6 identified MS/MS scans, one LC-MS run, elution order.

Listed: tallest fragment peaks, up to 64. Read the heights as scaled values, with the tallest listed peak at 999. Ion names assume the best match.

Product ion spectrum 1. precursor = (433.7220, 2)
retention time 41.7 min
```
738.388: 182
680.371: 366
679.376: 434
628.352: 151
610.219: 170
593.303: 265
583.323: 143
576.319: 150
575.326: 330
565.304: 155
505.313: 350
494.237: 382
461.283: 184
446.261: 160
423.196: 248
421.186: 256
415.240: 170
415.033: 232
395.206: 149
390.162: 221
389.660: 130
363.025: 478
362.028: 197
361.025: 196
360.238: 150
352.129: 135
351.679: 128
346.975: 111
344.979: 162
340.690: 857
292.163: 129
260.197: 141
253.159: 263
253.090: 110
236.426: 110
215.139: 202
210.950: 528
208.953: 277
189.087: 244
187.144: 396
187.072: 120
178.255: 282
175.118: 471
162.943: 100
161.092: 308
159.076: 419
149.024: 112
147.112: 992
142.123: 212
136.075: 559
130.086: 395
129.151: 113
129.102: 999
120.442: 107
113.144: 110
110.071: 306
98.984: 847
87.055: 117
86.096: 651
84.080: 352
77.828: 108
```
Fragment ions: 147.112 y_1 +K | 260.197 y_2 +L | 446.261 y_4 +DA | 583.323 y_5 +H | 292.163 y_5(2+) | 680.371 y_6 +P | 340.690 y_6(2+) | 187.072 b_2 +DA | 421.186 b_4 +PH | 129.102 y_1-H2O | 130.086 y_1-NH3 | 565.304 y_5-H2O | 159.076 a_2 | 84.080 Imm-K-NH3 | 86.096 Imm-L/I | 110.071 Imm-H
Match: DAPHDALK (0.98)
Modified residues: none
Chemical formula: C37H59N11O13
Calculated mass: 865.4294 Da
Backbone bonds with an ion: 5 of 7
Another precursor seems to contribute: ITPAHDQNDYNTGKR, charge 4, m/z 433.21; its peaks: 175.118 y_1 | 215.139 b_2 | 360.238 y_3 | 461.283 y_4 | 575.326 y_5 | 738.388 y_6

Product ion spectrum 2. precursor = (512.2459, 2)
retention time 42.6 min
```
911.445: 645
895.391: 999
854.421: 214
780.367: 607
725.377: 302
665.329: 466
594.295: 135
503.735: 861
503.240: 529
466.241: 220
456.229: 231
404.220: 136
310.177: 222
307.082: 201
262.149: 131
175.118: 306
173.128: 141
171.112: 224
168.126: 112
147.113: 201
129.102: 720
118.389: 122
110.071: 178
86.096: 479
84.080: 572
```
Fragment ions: 175.118 y_1 +R | 262.149 y_2 +S | 466.241 y_4 +GF | 594.295 y_5 +Q | 665.329 y_6 +A | 780.367 y_7 +D | 895.391 y_8 +D | 503.240 p-H2O(2+) | 503.735 p-NH3(2+) | 84.080 Imm-K-NH3
Match: KDDAQGFSR (0.99)
Modified residues: none
Chemical formula: C42H66N14O16
Calculated mass: 1022.4781 Da
Backbone bonds with an ion: 7 of 8

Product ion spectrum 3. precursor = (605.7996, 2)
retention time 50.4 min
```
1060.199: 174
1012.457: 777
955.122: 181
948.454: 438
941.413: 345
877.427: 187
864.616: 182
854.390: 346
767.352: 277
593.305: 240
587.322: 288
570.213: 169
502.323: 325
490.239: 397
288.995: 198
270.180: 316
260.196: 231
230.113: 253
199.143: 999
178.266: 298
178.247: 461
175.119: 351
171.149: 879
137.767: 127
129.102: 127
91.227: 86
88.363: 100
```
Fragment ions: 175.119 y_1 +R | 593.305 y_5 | 767.352 y_6 +C[+71.0371] | 854.390 y_7 +S | 941.413 y_8 +S | 1012.457 y_9 +A | 199.143 b_2 +VV | 270.180 b_3 +A | 948.454 y_9-CH4SO | 171.149 a_2
Match: VVASSC[+71.0371]ATM[+15.9949]VR (0.90)

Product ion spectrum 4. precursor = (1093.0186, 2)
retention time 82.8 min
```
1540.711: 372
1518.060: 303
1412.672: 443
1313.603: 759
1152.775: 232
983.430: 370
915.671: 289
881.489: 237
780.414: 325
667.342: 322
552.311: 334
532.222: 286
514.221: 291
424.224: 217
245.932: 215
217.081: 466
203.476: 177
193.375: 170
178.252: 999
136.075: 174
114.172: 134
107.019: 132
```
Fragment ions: 424.224 y_3 +NYK | 552.311 y_4 +K | 667.342 y_5 +D | 780.414 y_6 +I | 881.489 y_7 +T | 1313.603 y_10 +C[+71.0371]EE | 1412.672 y_11 +V | 1540.711 y_12 +Q | 217.081 b_2 +SE | 532.222 b_5 +IDS | 514.221 b_5-H2O | 136.075 Imm-Y
Match: SEIDSLQVC[+71.0371]EETIDKNYK (0.90)

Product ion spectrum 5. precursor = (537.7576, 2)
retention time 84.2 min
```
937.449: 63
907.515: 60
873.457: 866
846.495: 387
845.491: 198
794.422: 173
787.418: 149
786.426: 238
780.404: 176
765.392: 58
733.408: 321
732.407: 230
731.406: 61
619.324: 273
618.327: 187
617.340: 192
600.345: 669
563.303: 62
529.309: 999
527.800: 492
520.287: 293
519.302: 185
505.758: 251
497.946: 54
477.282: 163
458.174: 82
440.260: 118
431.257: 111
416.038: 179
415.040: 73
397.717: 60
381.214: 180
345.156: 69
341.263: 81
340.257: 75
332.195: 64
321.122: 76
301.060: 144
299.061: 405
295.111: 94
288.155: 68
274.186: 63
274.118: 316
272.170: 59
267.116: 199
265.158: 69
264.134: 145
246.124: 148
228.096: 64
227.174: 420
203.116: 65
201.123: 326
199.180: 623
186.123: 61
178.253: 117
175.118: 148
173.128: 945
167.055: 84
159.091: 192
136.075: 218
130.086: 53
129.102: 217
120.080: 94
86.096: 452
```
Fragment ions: 332.195 y_3 +NAK | 431.257 y_4 +V | 617.340 y_5 +W | 780.404 y_6 +Y | 295.111 b_2 +M[+15.9949]F | 458.174 b_3 +Y | 129.102 y_1-H2O | 130.086 y_1-NH3 | 201.123 y_2-NH3 | 267.116 a_2 | 505.758 p-CH4SO(2+) | 120.080 Imm-F | 136.075 Imm-Y | 159.091 Imm-W
Match: M[+15.9949]FYWVNAK (0.90)
Modified residues: oxidation on M1
Chemical formula: C52H71N11O12S
Calculated mass: 1073.5004 Da
Backbone bonds with an ion: 4 of 7

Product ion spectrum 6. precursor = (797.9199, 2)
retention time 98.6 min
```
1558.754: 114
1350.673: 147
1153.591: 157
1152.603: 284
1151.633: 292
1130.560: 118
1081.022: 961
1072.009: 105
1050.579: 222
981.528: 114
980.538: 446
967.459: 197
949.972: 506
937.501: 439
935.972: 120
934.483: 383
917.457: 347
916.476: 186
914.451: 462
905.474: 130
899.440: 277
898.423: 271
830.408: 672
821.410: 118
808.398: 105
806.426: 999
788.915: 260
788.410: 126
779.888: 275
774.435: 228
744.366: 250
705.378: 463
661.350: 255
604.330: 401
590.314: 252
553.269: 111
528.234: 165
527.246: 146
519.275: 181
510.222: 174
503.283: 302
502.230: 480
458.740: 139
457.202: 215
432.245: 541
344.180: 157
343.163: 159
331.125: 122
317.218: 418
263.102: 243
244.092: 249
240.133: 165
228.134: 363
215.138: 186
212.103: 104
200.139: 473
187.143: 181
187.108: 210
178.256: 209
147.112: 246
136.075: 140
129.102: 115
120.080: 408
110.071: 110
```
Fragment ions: 147.112 y_1 +K | 519.275 y_5 | 590.314 y_6 +A | 661.350 y_7 +A | 774.435 y_8 +L | 937.501 y_9 +Y | 1050.579 y_10 +L | 1151.633 y_11 +T | 244.092 b_2 +QD | 331.125 b_3 +S | 821.410 b_7 | 934.483 b_8 +L | 129.102 y_1-H2O | 527.246 b_5-H2O | 528.234 b_5-NH3 | 916.476 b_8-H2O | 917.457 b_8-NH3 | 788.915 p-H2O(2+) | 136.075 Imm-Y
Match: QDSLTLYLAAGSLDK (0.98)
Modified residues: none
Chemical formula: C70H115N17O25
Calculated mass: 1593.8250 Da
Backbone bonds with an ion: 10 of 14

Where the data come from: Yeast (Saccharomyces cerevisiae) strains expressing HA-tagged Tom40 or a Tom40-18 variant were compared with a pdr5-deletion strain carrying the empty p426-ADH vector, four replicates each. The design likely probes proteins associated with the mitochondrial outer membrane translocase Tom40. Sample conditions: organism: Saccharomyces cerevisiae. Proteins were digested with trypsin. Fragment ions were generated by HCD.